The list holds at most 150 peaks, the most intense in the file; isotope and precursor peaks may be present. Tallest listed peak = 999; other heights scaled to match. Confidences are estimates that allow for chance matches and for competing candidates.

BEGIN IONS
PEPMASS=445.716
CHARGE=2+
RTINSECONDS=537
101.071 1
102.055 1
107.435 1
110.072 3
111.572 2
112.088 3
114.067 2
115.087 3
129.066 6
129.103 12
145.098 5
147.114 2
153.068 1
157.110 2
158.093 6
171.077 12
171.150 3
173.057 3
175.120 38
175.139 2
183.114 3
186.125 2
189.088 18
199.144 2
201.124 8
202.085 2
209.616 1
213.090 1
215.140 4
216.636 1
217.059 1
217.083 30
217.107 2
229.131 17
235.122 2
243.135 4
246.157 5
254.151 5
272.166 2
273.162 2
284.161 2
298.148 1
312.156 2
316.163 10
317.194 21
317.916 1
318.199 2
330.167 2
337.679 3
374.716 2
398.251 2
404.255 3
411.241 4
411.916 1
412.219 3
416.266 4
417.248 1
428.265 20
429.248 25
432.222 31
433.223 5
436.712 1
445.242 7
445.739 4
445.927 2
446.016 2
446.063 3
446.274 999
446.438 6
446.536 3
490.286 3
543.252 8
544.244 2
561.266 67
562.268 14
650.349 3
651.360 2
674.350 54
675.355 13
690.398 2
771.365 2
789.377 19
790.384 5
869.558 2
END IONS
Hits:
1. TDIEDAAR (0.99)
Calculated monoisotopic mass: 889.4141 Da
Share of listed intensity explained: 24%
Bond coverage: 7 of 7
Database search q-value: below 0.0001
From protein: Phage shock protein, PspC, N-terminal (DEACI_0503, A0A8S0WWH1)
Position in protein: 92-99
Species: Acididesulfobacillus acetoxydans
Identified fragments: 102.055 Imm-E, 112.088 Imm-R-NH3, 157.110 y1-H2O, 158.093 y1-NH3, 175.120 y1, 189.088 a2, 215.140 int(IE-CO), 217.083 b2, 229.131 y2-NH3, 243.135 int(IE), 246.157 y2, 312.156 b3-H2O, 317.194 y3, 318.199 y3 M+1, 330.167 b3, 337.679 y6²⁺, 432.222 y4, 433.223 y4 M+1, 436.712 p-H2O²⁺, 543.252 y5-H2O, 544.244 y5-NH3, 561.266 y5, 562.268 y5 M+1, 674.350 y6, 675.355 y6 M+1, 771.365 y7-H2O, 789.377 y7, 790.384 y7 M+1

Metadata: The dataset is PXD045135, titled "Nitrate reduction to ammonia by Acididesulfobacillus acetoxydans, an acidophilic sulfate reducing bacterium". Species of origin: Acididesulfobacillus acetoxydans. Sample details: strain: DSM 29876; material: cells; medium: anoxic basal medium with glycerol and yeast extract; time: mid-exponential phase; treatment: sulfate as electron acceptor (20 mM sulfate). Digested with trypsin. Instrument used: Orbitrap Exploris 480. Fragmentation used: HCD.